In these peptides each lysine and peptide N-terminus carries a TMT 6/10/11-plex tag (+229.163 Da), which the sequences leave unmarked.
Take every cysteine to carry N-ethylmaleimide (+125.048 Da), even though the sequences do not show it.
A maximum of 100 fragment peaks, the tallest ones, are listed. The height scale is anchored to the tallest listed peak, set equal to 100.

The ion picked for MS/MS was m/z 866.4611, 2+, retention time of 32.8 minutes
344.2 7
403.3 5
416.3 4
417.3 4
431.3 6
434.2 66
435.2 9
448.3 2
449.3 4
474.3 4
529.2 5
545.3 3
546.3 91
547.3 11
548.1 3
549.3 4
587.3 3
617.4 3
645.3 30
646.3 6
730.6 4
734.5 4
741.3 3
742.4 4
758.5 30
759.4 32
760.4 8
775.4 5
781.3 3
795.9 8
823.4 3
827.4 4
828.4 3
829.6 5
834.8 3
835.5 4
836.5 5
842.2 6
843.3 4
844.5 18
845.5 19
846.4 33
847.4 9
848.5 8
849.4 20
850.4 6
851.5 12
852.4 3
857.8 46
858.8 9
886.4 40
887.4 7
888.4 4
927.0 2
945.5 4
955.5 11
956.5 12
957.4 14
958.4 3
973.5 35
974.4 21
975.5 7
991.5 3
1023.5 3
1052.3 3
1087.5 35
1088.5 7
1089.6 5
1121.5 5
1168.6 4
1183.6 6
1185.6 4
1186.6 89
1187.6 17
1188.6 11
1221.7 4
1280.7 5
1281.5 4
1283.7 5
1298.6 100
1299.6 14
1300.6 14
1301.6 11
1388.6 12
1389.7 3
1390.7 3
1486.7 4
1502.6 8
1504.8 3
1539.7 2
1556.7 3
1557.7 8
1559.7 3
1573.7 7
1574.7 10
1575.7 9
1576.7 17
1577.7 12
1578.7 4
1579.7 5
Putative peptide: NSDVLQSPLDSTAR
Estimated probability: 99%
Alternatives: n/a
Chemical formula: C69[13C]4H123N20[15N]O27 | Error: +4.3 ppm | Intensity explained: 69% | Bonds covered: 11 of 13 | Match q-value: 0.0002 | Source protein: Procollagen galactosyltransferase 1 (Colgalt1, Q8K297) | Residues: 601-614 | Organism: Mus musculus | Measured neutral mass: 1730.908 Da
Fragment matches: b1 at 344.2, a2 at 403.3, b2 at 431.3, y4 at 434.2, y4 13C at 435.2, b3-NH3 at 529.2, b3 at 546.3, b3 13C at 547.3, y5 at 549.3, b4 at 645.3, b4 13C at 646.3, y7-NH3 at 742.4, b5 at 758.5, y7 at 759.4, y7 13C at 760.4, y8 at 846.4, y8 13C at 847.4, precursor-H2O^2 at 857.8, b6 at 886.4, b6 13C at 887.4, a7 at 945.5, b7-H2O at 955.5, b7-NH3 or y9-H2O at 956.5, y9-NH3 at 957.4, y9-NH3 13C at 958.4, b7 at 973.5, y10 at 1087.5, y10 13C at 1088.5, y11-H2O at 1168.6, b9 at 1183.6, y11 at 1186.6, y11 13C at 1187.6, b10-H2O at 1280.7, y12-H2O at 1283.7, b10 at 1298.6, b10 13C at 1299.6, y13 at 1388.6, y13 13C at 1389.7, b12 at 1486.7, b13-H2O at 1539.7, b13 at 1557.7

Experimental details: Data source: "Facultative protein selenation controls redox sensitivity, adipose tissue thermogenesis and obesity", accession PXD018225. The sample was sourced from Mus musculus. The proteins were cleaved with trypsin. Mass spectrometer: LTQ Orbitrap Velos. Fragmentation method: CID. Fragments were measured at unit resolution, so match them within 0.5 m/z.